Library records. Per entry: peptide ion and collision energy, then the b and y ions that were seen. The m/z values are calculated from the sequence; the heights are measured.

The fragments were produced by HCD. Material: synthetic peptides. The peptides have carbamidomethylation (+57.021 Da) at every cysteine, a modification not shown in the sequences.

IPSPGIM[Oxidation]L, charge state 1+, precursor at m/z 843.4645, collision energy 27
{211.144, 3} <b2>
{279.137, 6} <y2>
{298.176, 1} <b3>
{392.221, 2} <y3>
{395.229, 1} <b4>
{452.250, 8} <b5>
{546.296, 100} <y5>
{565.334, 24} <b6>
{633.328, 23} <y6>
{712.370, 16} <b7>
{730.380, 24} <y7>

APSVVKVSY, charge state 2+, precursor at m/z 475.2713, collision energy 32
{169.097, 30} <b2>
{182.081, 19} <y1>
{256.129, 8} <b3>
{269.113, 24} <y2>
{355.198, 4} <b4>
{368.182, 3} <y3>
{439.753, 100} <y8²⁺>
{454.266, 2} <b5>
{496.277, 26} <y4>
{582.361, 5} <b6>
{595.345, 39} <y5>
{681.429, 4} <b7>
{694.413, 17} <y6>
{768.461, 2} <b8>
{781.445, 47} <y7>
{878.498, 4} <y8>

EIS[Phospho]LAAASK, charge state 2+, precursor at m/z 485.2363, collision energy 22
{147.113, 8} <y1>
{234.145, 29} <y2>
{243.134, 12} <b2>
{305.182, 40} <y3>
{364.173, 4} <y7²⁺>
{376.219, 63} <y4>
{410.132, 2} <b3>
{420.715, 6} <y8²⁺>
{447.256, 100} <y5>
{560.340, 13} <y6>
{727.339, 52} <y7>

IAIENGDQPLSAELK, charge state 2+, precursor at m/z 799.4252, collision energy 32
{147.113, 13} <y1>
{185.128, 86} <b2>
{260.197, 18} <y2>
{298.213, 22} <b3>
{389.239, 11} <y3>
{427.255, 6} <b4>
{460.277, 18} <y4>
{541.298, 3} <b5>
{547.309, 38} <y5>
{586.301, 2} <y11²⁺>
{598.320, 2} <b6>
{650.823, 2} <y12²⁺>
{660.393, 5} <y6>
{707.365, 3} <y13²⁺>
{713.346, 3} <b7>
{757.445, 100} <y7>
{841.405, 3} <b8>
{885.504, 19} <y8>
{1000.531, 15} <y9>
{1057.552, 39} <y10>
{1171.595, 50} <y11>
{1300.638, 42} <y12>
{1413.722, 10} <y13>
{1484.759, 4} <y14>

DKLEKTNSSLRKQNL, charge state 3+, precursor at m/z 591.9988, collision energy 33
{132.102, 7} <y1>
{244.129, 32} <b2>
{246.145, 7} <y2>
{357.213, 20} <b3>
{486.256, 7} <b4>
{530.299, 5} <y9²⁺>
{580.823, 20} <y10²⁺>
{614.351, 5} <b5>
{636.849, 7} <b11²⁺>
{644.870, 43} <y11²⁺>
{658.399, 5} <y5>
{700.896, 34} <b12²⁺>
{709.392, 73} <y12²⁺>
{764.926, 11} <b13²⁺>
{765.934, 100} <y13²⁺>
{771.484, 5} <y6>
{821.947, 5} <b14²⁺>
{858.516, 5} <y7>
{945.548, 5} <y8>
{1059.591, 2} <y9>
{1160.638, 7} <y10>

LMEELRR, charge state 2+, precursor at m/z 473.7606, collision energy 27
{175.119, 100} <y1>
{245.132, 46} <b2>
{287.177, 52} <y4²⁺>
{331.220, 8} <y2>
{351.698, 24} <y5²⁺>
{374.174, 11} <b3>
{417.219, 82} <y6²⁺>
{444.304, 22} <y3>
{702.389, 52} <y5>
{772.402, 55} <b6>
{833.430, 27} <y6>

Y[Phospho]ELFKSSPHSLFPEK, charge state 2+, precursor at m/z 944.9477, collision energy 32
{147.113, 9} <y1>
{373.080, 45} <b2>
{373.208, 100} <y3>
{486.164, 24} <b3>
{520.277, 27} <y4>
{585.255, 5} <b9²⁺>
{628.771, 9} <b10²⁺>
{633.232, 5} <b4>
{633.361, 5} <y5>
{685.313, 5} <b11²⁺>
{702.370, 13} <y12²⁺>
{720.393, 10} <y6>
{823.433, 3} <y14²⁺>
{848.359, 2} <b6>
{857.452, 6} <y7>
{871.895, 3} <b14²⁺>
{935.391, 6} <b7>
{954.504, 27} <y8>
{1041.536, 13} <y9>
{1128.568, 32} <y10>
{1169.503, 6} <b9>
{1256.663, 19} <y11>
{1369.619, 10} <b11>
{1403.732, 6} <y12>
{1516.687, 28} <b12>

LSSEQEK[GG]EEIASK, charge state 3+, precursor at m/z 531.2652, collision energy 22
{147.113, 2} <y1>
{201.123, 25} <b2>
{234.145, 4} <y2>
{305.182, 8} <y3>
{417.198, 1} <b4>
{418.266, 6} <y4>
{458.722, 4} <b7²⁺>
{459.748, 9} <y7²⁺>
{523.243, 3} <b8²⁺>
{524.269, 5} <y8²⁺>
{545.257, 3} <b5>
{547.309, 9} <y5>
{587.765, 4} <b9²⁺>
{588.299, 7} <y9²⁺>
{644.307, 3} <b10²⁺>
{652.820, 5} <y10²⁺>
{674.299, 3} <b6>
{676.351, 13} <y6>
{679.825, 1} <b11²⁺>
{696.336, 100} <y11²⁺>
{739.852, 91} <y12²⁺>
{918.489, 2} <y7>
{1047.532, 1} <y8>
{1174.522, 1} <b9>

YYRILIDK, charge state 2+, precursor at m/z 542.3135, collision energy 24
{147.113, 67} <y1>
{262.140, 67} <y2>
{822.487, 67} <b6>
{937.514, 100} <b7>